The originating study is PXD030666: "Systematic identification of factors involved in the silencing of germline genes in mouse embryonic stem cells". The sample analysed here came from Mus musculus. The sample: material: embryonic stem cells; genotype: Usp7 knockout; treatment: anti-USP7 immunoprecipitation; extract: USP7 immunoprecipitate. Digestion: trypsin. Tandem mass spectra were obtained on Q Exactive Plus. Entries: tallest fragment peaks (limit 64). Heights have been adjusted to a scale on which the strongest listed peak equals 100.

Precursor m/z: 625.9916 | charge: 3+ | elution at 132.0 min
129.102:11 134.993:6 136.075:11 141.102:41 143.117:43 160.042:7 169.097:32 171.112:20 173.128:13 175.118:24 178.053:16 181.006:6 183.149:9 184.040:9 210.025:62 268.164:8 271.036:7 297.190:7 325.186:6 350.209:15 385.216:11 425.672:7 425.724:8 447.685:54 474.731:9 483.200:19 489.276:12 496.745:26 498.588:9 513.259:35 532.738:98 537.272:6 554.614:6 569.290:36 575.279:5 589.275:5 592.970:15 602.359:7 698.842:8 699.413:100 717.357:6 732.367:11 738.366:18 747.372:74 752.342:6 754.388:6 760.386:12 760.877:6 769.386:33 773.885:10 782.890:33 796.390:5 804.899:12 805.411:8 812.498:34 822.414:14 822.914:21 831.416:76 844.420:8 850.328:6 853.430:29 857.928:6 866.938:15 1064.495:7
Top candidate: VAPAPAGVFTDIPISNIR with a calcium ion in place of two protons (+37.947 Da); the site is not settled, probability 0.40 or something else, probability 0.60
Peak identities: 175.118 y1; 489.276 y4; 602.359 y5; 699.413 y6; 350.209 y6++; 812.498 y7; 769.386 y14++; 804.899 y15++; 853.430 y16++; 569.290 y16+++; 592.970 y17+++; 171.112 b2; 268.164 b3; 385.216 y3-NH3; 760.386 y14-H2O++; 760.877 y14-NH3++; 796.390 y15-NH3++; 844.420 y16-H2O++; 143.117 a2; 325.186 int(PAGV)